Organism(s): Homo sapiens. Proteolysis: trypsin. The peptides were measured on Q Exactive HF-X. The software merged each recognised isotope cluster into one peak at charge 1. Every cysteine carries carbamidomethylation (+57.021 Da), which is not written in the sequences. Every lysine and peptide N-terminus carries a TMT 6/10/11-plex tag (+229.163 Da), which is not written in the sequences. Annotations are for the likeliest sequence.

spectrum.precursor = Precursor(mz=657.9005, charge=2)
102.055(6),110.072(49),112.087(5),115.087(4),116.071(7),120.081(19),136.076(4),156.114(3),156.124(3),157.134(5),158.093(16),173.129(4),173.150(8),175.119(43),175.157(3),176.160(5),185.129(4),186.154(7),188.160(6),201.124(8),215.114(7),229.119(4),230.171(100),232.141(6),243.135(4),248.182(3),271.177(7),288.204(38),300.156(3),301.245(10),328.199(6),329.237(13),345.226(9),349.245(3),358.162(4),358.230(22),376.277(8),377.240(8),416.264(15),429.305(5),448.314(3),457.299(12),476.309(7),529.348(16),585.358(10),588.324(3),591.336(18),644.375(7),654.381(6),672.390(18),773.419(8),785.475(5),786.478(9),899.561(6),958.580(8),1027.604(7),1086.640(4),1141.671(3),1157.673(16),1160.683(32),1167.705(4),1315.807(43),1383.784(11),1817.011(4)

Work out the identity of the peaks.
- 230.17: cleaved tag
- 175.12: y1
- 288.20: y2
- 358.23: b1
- 672.39: b4
- 158.09: y1-NH3
- 457.30: b2
- 585.36: b3
- 1027.60: b7
- 271.18: y2-NH3
- 654.38: b4-H2O
- 102.06: imm(E)
- 785.48: b5
- 429.31: a2
- 112.09: imm(R-NH3)

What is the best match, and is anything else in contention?
- QVQSLLELR: very high

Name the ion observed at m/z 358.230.
The signal at m/z 358.230 is annotated b1: the first residue (Q), charge 1+.

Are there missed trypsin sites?
No site was missed.

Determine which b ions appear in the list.
b1, b2, b3, b4, b5 and b7.